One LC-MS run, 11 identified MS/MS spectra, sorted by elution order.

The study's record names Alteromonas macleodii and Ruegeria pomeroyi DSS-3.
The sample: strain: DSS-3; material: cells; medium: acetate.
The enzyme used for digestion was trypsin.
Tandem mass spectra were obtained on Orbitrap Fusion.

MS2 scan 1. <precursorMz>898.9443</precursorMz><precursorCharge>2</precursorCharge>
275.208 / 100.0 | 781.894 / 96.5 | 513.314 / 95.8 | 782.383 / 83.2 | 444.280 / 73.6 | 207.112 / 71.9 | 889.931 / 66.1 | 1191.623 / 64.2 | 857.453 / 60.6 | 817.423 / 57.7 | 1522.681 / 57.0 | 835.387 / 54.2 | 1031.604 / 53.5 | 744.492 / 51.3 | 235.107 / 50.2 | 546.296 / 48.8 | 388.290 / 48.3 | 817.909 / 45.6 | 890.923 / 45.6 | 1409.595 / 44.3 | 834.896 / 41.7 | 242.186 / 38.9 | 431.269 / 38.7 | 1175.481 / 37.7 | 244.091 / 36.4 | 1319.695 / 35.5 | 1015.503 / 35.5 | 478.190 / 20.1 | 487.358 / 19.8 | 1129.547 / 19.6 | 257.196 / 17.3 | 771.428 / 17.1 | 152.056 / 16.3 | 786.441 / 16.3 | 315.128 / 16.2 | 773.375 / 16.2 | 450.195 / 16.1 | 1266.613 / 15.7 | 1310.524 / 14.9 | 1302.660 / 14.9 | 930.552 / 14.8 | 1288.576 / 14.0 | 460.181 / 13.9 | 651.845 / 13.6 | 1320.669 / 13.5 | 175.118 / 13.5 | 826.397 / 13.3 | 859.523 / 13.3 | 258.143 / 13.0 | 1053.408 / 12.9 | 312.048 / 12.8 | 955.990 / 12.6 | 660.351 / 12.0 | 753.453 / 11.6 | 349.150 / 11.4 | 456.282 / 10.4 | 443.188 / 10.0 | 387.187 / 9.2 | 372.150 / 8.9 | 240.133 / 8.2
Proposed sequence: YAGGEQC[Carbamidomethyl]TADKEVLKK, 99%
Peak annotations: y2 (275.208), y14^2 (781.894), a2 (207.112), precursor-H2O^2 (889.931), y10 (1191.623), b14 (1522.681), y9 (1031.604), y6 (744.492), b2 (235.107), y3 (388.290), b13 (1409.595), int LK (242.186), int GGE (244.091), y11 (1319.695), b5 (478.190), y4 (487.358), y2-H2O (257.196), int GEQ (315.128), y14-NH3^2 (773.375), a5 (450.195), b12 (1310.524), y11-NH3 (1302.660), y8 (930.552), b5-H2O (460.181), y11-NH3^2 (651.845), y7 (859.523), int KE (258.143), y11^2 (660.351), b4 (349.150), int GGEQ (372.150), int KE-H2O (240.133)

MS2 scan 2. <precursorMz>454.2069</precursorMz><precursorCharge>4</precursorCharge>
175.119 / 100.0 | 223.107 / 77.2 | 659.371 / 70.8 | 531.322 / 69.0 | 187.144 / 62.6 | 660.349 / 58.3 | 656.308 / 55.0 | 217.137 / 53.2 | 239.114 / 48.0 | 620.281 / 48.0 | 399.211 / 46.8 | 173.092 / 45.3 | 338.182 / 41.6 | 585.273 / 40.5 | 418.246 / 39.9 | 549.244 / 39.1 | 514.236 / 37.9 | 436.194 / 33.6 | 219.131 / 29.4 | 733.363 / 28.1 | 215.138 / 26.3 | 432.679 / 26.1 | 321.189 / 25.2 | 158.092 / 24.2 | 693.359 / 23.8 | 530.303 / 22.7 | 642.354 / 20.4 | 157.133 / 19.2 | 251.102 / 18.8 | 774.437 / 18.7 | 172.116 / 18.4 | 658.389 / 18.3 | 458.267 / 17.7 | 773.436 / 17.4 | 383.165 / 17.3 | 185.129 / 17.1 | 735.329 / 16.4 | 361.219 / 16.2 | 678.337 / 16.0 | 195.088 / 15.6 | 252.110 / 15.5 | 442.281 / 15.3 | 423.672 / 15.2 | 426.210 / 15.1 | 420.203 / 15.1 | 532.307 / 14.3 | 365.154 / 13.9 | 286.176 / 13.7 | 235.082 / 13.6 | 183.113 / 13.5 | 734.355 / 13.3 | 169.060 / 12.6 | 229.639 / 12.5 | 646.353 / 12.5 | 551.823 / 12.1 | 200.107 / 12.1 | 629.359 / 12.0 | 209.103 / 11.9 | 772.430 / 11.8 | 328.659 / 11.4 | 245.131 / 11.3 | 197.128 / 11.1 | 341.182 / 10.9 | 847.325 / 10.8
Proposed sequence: QGEVDHDTYIAADSHR, 90%
Peak annotations: y1 (175.119), y6 (656.308), y3 (399.211), y5 (585.273), y4 (514.236), b8-H2O^2 (432.679), a2 (158.092), b2-NH3 (169.060), y3^2 (200.107), y6^2 (328.659)
Probably co-isolated: TALAMGADR, 2+, precursor 453.23. Ions: b2 (173.092), b3 (286.176), y5 (549.244), y6 (620.281), y7 (733.363)

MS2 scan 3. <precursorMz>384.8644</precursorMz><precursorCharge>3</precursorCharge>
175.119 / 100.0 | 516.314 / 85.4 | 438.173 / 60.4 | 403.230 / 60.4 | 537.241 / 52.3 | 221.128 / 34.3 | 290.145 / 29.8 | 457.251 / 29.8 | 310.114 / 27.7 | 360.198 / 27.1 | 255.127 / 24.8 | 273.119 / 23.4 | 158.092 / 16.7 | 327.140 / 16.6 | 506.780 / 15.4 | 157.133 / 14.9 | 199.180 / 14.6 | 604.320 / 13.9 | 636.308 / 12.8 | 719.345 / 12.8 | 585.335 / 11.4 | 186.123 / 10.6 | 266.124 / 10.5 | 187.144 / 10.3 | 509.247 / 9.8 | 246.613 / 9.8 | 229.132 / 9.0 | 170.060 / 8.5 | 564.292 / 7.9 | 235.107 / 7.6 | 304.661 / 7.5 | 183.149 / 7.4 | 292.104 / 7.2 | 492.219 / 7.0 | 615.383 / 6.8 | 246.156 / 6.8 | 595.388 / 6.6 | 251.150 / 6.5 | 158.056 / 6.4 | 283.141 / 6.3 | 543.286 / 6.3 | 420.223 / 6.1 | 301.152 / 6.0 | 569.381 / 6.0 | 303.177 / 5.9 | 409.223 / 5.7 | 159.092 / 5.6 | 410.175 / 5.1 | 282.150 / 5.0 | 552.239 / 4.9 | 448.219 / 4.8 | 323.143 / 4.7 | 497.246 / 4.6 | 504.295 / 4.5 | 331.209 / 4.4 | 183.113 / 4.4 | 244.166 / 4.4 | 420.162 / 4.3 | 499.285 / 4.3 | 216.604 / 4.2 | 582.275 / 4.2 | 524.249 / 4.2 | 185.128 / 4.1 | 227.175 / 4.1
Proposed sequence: TFGKDFPGGAR, 99%
Peak annotations: y1 (175.119), a2 (221.128), y5 (457.251), y4 (360.198), y1-NH3 (158.092), y6 (604.320), y7 (719.345), y5^2 (229.132), y2 (246.156), int PGGA (283.141), int GKD (301.152), y3 (303.177), int FGKD (448.219)
Probably co-isolated: DGHQVVLIDR, 3+, precursor 384.54. Ions: y2 (290.145), b3 (310.114), y3 (403.230), b4 (438.173), y4 (516.314), b5 (537.241), y5 (615.383), b6 (636.308)

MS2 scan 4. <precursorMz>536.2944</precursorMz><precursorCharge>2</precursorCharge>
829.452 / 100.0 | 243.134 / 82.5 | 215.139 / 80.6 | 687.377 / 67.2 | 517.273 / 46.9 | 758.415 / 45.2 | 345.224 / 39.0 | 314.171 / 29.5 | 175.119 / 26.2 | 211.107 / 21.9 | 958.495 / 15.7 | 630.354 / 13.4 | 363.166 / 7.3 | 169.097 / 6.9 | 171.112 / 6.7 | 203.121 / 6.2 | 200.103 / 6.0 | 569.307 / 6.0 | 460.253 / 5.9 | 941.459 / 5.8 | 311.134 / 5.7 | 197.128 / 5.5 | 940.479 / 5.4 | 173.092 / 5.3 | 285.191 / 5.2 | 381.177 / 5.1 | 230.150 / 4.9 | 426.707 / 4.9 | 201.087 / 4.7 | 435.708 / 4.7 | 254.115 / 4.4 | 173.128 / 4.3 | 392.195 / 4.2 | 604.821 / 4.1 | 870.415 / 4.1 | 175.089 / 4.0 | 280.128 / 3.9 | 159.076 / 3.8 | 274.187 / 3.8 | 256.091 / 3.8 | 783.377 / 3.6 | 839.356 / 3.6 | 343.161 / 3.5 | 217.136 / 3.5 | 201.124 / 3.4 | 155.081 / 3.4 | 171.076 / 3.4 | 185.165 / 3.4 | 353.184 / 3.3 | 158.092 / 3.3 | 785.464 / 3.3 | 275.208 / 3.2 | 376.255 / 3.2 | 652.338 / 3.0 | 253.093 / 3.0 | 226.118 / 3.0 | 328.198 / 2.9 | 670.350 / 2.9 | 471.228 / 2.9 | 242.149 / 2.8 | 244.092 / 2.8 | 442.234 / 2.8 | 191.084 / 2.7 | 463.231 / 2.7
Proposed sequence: LEAAGLGDAVR, 99%
Peak annotations: y9 (829.452), b2 (243.134), a2 (215.139), y7 (687.377), y5 (517.273), y8 (758.415), y3 (345.224), b3 (314.171), y1 (175.119), y10 (958.495), y6 (630.354), int GL (171.112), int AAG (200.103), y4 (460.253), y10-NH3 (941.459), y10-H2O (940.479), int EA-CO (173.092), int EA (201.087), y2 (274.187), int GLGD (343.161), y1-NH3 (158.092), y3-NH3 (328.198), y7-NH3 (670.350), int AGL (242.149), int GDA (244.092), b5 (442.234)

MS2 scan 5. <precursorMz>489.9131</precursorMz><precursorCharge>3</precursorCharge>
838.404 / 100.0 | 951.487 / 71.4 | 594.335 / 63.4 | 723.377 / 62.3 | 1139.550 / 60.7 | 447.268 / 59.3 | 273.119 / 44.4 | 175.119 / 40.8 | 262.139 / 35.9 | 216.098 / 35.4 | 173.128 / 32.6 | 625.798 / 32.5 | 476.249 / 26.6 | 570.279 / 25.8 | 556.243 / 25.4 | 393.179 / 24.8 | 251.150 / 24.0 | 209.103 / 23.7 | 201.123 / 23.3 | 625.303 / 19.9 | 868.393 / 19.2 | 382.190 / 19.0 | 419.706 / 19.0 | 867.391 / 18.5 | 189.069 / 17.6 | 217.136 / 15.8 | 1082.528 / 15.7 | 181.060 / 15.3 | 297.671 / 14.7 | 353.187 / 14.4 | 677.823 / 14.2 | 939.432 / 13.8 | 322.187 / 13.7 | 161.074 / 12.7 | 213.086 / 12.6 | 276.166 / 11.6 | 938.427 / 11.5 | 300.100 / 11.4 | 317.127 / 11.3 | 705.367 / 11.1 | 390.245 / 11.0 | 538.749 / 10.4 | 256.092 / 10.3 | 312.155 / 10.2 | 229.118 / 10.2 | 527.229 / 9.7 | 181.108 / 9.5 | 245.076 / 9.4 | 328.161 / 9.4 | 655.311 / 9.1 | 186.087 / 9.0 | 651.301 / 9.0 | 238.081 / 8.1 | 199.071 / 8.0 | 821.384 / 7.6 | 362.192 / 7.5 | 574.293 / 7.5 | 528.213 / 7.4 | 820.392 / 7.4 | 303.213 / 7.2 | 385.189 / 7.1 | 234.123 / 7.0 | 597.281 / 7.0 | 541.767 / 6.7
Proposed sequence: ISQGMLDEFGSKR, 99%
Peak annotations: y7 (838.404), y8 (951.487), y5 (594.335), y6 (723.377), y10 (1139.550), y4 (447.268), int SQG (273.119), y1 (175.119), int SQ (216.098), a2 (173.128), y11-NH3^2 (625.798), y8^2 (476.249), y10^2 (570.279), b2 (201.123), y11-H2O^2 (625.303), y7^2 (419.706), int GM (189.069), y9 (1082.528), y5^2 (297.671), y6-H2O^2 (353.187), y12^2 (677.823), int GM-CO (161.074), int QGM (317.127), y6-H2O (705.367), y3 (390.245), b3-NH3 (312.155), int LD (229.118), int DE (245.076), int QG (186.087), y7-NH3 (821.384), y6^2 (362.192), y7-H2O (820.392), y2 (303.213), y9^2 (541.767)
Probably co-isolated: GSMLHAPDVYMDK, 3+, precursor 488.56. Ions: y2 (262.139), y3 (393.179), y4 (556.243), b6 (597.281), y5 (655.311), y7 (867.391), y8 (938.427)

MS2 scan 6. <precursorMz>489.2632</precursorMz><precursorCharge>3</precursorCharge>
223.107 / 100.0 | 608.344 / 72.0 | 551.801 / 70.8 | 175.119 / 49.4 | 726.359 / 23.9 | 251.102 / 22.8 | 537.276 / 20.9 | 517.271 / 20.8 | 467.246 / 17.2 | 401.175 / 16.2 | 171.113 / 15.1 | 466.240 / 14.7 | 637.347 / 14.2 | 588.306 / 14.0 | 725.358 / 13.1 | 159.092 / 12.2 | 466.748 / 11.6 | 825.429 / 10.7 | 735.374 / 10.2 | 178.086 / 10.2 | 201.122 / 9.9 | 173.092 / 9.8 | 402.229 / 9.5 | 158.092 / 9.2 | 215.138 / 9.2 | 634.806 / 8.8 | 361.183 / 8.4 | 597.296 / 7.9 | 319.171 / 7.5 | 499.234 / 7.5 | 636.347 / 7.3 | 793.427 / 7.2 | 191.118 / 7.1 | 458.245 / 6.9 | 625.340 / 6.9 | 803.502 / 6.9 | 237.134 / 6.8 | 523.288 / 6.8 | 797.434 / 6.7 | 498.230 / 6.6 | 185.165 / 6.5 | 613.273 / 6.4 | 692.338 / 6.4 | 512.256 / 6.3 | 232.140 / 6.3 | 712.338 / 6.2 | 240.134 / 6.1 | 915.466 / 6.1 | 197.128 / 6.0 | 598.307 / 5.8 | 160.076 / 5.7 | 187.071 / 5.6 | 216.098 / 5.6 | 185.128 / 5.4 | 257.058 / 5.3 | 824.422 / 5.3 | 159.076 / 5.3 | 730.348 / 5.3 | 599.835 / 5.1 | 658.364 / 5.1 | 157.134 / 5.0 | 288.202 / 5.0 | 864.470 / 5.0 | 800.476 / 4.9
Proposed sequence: SYLGIEQSLSGRR, 99%
Peak annotations: a2 (223.107), y11^2 (608.344), y10^2 (551.801), y1 (175.119), b2 (251.102), int LG (171.113), y8^2 (466.748), int SL (201.122), y7^2 (402.229), y1-NH3 (158.092), y4-NH3 (458.245), y9^2 (523.288), y8-NH3 (915.466), int QS (216.098), y11-NH3^2 (599.835), y6-NH3 (658.364)

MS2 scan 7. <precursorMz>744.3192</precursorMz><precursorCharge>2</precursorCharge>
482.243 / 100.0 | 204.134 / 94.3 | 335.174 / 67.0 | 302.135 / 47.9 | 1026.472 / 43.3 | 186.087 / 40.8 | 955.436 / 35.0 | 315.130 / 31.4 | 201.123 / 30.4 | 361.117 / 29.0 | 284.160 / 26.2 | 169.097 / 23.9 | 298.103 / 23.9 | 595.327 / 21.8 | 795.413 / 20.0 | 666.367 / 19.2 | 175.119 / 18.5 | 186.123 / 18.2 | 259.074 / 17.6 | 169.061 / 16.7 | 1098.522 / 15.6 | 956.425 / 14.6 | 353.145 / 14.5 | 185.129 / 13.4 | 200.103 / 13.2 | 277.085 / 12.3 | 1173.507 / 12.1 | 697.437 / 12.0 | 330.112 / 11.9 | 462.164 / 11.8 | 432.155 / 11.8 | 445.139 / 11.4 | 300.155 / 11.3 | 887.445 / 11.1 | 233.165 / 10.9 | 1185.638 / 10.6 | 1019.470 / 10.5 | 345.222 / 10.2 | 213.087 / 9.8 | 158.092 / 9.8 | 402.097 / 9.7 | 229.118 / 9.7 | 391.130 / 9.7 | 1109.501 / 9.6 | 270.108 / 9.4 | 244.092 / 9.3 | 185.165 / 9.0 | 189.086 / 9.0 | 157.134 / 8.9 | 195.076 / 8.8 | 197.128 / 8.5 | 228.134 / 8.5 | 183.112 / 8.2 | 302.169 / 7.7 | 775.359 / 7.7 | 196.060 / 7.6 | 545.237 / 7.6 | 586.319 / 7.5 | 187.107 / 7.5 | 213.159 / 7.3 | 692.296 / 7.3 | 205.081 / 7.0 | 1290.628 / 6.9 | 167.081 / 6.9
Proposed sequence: ANEM[Oxidation]AC[Carbamidomethyl]EAIFMGK, 99%
Peak annotations: y4 (482.243), y2 (204.134), y3 (335.174), y9 (1026.472), b2 (186.087), y8 (955.436), b3 (315.130), int AC[Carbamidomethyl]E (361.117), b3-NH3 (298.103), y5 (595.327), y7 (795.413), y6 (666.367), y2-H2O (186.123), int EM[Oxidation]-H2O (259.074), b2-NH3 (169.061), int AI (185.129), int EM[Oxidation] (277.085), y10 (1173.507), b4 (462.164), int AC[Carbamidomethyl]EA (432.155), b4-NH3 (445.139), a2 (158.092), int NEM[Oxidation] (391.130), int NE (244.092), int AI-CO (157.134), y2-NH3 (187.107)

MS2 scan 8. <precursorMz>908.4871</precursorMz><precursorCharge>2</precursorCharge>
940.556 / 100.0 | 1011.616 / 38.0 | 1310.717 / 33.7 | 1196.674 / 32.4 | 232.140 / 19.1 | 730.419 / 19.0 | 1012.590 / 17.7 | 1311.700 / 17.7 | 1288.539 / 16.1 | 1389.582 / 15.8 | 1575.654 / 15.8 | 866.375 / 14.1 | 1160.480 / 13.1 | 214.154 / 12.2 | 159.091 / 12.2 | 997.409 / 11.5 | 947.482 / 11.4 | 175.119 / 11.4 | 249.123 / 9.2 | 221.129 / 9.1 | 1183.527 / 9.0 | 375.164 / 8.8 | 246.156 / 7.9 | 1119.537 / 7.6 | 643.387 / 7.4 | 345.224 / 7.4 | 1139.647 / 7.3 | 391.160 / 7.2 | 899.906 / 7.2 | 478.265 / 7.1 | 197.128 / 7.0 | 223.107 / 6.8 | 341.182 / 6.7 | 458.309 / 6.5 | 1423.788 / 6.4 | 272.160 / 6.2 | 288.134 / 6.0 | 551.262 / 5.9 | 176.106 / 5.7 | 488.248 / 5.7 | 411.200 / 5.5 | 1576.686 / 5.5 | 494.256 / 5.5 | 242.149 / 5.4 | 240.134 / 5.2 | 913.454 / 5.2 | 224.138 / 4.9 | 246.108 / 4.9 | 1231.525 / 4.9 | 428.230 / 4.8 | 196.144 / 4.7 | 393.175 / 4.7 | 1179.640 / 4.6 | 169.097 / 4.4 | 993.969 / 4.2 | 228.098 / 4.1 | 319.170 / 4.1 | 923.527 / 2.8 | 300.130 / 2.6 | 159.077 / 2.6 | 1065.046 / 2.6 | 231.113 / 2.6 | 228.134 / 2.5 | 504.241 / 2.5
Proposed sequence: FTGSLNGQAPISGQLIGR, 99%
Peak annotations: y9 (940.556), y13 (1310.717), y12 (1196.674), y2 (232.140), y7 (730.419), int QL-CO (214.154), y1 (175.119), b2 (249.123), a2 (221.129), b4-H2O (375.164), y6 (643.387), y3 (345.224), y11 (1139.647), y4 (458.309), y14 (1423.788), b3-H2O (288.134), b5-H2O (488.248), int QL (242.149), int TGS (246.108), b4 (393.175), y12-NH3 (1179.640), int AP (169.097), int TGS-H2O (228.098), y9-NH3 (923.527), int NGQ (300.130), int TG (159.077), b2-H2O (231.113), int LN (228.134)

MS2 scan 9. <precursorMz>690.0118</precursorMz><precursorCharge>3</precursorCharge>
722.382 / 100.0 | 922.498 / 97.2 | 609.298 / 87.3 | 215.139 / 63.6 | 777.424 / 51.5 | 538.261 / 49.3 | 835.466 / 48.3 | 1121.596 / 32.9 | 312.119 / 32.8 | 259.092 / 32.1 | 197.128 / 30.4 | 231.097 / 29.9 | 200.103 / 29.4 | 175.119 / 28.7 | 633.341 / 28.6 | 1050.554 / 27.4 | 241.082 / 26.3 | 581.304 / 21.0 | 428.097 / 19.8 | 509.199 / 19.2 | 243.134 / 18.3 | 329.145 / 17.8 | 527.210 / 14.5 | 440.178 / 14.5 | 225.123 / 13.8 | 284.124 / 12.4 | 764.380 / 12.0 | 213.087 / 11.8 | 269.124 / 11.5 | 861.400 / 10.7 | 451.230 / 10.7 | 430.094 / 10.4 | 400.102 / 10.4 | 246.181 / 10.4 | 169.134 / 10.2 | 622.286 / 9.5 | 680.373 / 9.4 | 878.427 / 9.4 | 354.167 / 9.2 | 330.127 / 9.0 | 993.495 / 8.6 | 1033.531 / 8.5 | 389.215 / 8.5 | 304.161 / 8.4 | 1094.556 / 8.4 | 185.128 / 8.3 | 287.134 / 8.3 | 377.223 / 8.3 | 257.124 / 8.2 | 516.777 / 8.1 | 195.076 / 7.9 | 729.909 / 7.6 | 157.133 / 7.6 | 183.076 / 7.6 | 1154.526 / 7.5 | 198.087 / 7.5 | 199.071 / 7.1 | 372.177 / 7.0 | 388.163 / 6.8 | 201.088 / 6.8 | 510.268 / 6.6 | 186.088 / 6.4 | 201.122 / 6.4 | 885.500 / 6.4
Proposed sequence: LAEDFGVEITSEPVATAYR, 90%
Peak annotations: y7 (777.424), y1 (175.119), y5 (581.304), b8 (861.400), y6 (680.373), y9 (993.495), y7^2 (389.215), y10 (1094.556), b2 (185.128), a2 (157.133), y4 (510.268)

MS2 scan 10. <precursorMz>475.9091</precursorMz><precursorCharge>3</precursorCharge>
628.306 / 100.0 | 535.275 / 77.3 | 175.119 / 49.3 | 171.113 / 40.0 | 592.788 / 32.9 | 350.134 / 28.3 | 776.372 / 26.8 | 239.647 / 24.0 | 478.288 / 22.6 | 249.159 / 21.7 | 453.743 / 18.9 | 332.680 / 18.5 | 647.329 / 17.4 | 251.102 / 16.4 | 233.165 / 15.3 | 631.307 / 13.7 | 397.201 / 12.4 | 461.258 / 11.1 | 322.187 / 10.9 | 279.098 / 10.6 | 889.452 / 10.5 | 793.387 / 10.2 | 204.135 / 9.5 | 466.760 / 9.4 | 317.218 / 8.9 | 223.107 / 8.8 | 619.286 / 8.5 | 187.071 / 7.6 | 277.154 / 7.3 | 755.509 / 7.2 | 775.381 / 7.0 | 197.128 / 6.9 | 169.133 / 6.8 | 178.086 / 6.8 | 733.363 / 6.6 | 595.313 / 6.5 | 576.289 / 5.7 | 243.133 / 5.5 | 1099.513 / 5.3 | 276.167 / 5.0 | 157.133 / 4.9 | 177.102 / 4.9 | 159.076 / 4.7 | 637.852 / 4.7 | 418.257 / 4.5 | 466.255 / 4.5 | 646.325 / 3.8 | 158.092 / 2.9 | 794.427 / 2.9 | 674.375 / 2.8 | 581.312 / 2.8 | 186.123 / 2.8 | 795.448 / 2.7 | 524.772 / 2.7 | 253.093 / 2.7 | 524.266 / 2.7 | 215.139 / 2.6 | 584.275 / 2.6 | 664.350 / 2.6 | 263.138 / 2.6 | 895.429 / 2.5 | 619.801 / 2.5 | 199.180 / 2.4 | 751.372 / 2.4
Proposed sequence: GIADYIEADFRR, 99%
Peak annotations: y10^2 (628.306), y8^2 (535.275), y1 (175.119), b2 (171.113), y9^2 (592.788), int ADY (350.134), y6-NH3 (776.372), y3^2 (239.647), y3 (478.288), int YI-CO (249.159), y7^2 (453.743), y5^2 (332.680), y5-NH3 (647.329), int DY-CO (251.102), y6^2 (397.201), y3-NH3 (461.258), int DY (279.098), y7-NH3 (889.452), y6 (793.387), int AD (187.071), int YI (277.154), y6-H2O (775.381), y4-NH3 (576.289), int IE (243.133), int AD-CO (159.076), y1-NH3 (158.092), int IE-CO (215.139), y9-NH3^2 (584.275), y5 (664.350)

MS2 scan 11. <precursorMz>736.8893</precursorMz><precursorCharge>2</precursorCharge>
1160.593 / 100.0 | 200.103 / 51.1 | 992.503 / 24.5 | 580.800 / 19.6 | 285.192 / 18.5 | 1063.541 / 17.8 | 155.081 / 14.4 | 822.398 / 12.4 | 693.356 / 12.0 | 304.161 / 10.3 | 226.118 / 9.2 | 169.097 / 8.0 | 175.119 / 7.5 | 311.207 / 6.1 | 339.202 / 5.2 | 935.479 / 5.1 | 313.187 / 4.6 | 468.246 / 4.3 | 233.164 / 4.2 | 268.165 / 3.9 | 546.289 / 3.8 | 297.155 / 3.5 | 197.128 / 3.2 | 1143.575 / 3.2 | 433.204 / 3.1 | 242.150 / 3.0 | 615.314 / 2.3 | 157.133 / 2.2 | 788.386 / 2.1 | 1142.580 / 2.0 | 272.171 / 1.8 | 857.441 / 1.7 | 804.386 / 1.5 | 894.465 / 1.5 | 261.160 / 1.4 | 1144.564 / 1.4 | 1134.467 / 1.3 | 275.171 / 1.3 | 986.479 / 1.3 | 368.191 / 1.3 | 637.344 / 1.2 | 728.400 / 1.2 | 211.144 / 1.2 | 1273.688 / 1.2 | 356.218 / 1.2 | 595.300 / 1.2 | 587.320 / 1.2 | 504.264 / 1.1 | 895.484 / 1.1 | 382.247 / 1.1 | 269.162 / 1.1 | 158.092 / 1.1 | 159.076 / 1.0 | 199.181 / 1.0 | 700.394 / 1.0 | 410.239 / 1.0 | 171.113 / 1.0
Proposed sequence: AGALPAGLEFLEER, 99%
Peak annotations: y10 (1160.593), b3 (200.103), y8 (992.503), y10^2 (580.800), a4 (285.192), y9 (1063.541), y6 (822.398), y5 (693.356), y2 (304.161), int PAG (226.118), int PA (169.097), y1 (175.119), int GALP (339.202), y7 (935.479), b4 (313.187), y7^2 (468.246), int FL-CO (233.164), y4 (546.289), y10-NH3 (1143.575), y3 (433.204), int GAL (242.150), int PAGLEF (615.314), y10-H2O (1142.580), y6-H2O (804.386), int FL (261.160), y11^2 (637.344), int LP (211.144), y11 (1273.688), a5 (382.247), y1-NH3 (158.092), b5 (410.239), int GL (171.113)